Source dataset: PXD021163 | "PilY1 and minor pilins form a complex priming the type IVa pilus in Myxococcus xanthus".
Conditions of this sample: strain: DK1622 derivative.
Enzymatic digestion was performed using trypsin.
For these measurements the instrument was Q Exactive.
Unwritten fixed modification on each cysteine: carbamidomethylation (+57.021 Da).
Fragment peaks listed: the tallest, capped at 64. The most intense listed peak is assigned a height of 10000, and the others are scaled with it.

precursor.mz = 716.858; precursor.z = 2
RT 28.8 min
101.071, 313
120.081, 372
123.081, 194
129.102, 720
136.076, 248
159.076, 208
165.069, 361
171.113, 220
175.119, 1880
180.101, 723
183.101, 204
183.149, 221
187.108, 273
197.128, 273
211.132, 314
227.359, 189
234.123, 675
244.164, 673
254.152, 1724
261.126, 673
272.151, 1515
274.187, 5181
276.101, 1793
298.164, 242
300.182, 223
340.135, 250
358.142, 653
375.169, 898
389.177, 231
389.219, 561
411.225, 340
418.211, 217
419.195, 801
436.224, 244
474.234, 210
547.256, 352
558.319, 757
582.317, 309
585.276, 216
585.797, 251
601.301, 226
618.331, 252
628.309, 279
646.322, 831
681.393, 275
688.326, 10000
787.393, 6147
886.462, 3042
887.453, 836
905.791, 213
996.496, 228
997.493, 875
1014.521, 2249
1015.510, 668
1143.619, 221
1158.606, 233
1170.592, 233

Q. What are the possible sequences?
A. ASLM(ox)QVVPSDDVR - secure, 99%

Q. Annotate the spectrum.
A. imm Q at 101.07, b2 at 159.08, y1 at 175.12, internal VP at 197.13, a3 at 244.16, b3-H2O at 254.15, internal LM(ox) at 261.13, y2 at 274.19, internal M(ox)Q at 276.10, internal M(ox)QV at 375.17, b4 at 419.20, internal M(ox)QVV at 474.23, b5 at 547.26, a6 at 618.33, b6-H2O at 628.31, b6 at 646.32, b7-CH4SO at 681.39, y6 at 688.33, y7 at 787.39, y8 at 886.46, y9-NH3 at 997.49, y9 at 1014.52

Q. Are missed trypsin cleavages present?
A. No.

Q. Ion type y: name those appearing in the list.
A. y1, y2, y6, y7, y8 and y9.

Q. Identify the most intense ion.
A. Ion: y6. m/z: 688.326. Corresponds to the last 6 residues (PSDDVR), charge 1+.